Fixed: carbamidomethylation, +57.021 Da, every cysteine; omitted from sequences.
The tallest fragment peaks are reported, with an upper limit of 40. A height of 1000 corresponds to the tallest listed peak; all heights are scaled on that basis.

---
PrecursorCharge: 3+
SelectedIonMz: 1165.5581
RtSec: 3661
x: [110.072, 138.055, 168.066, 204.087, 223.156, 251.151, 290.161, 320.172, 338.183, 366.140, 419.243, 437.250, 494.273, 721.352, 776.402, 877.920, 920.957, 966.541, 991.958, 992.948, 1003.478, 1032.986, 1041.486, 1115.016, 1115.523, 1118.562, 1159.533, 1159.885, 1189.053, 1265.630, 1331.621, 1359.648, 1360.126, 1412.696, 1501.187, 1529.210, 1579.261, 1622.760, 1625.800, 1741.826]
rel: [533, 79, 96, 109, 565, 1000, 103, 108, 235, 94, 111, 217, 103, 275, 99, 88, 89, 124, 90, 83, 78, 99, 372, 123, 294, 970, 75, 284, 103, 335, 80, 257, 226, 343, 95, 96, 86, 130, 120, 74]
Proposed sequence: HLSVGPGQGPGSAVDEHQDNVFFPSGRPPHLEE picked at isotope +1
How sure: probable
Runners-up: nothing close
Modified residues: none
Molecular formula: C153H225N45O50
Intensity explained: 72%
Bond coverage: 12 of 32
Organism: Homo sapiens
Neutral mass: 3493.652 Da (M+1 peak)
Order not fixed by the main ion series: H1-L2, P6-Q8, G9-E16, H17-D19, P24-R27, P28-E33
Assignments: [(251.151, "b2"), (1118.562, "y10"), (223.156, "a2"), (110.072, "Imm-H"), (1041.486, "b21^2"), (1412.696, "y12"), (1265.630, "y11"), (1115.523, "b22^2 M+1"), (721.352, "y6"), (338.183, "b3"), (437.250, "b4"), (1115.016, "b22^2"), (1625.800, "y14"), (419.243, "b4-H2O"), (320.172, "b3-H2O"), (494.273, "b5"), (776.402, "b8"), (1529.210, "y29^2"), (991.958, "b20^2"), (1003.478, "y17^2")]

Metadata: This sample is of Homo sapiens origin. The sample: material: kidney tissue; method: LC-MS/MS, Q Exactive HF. Fragmented using HCD.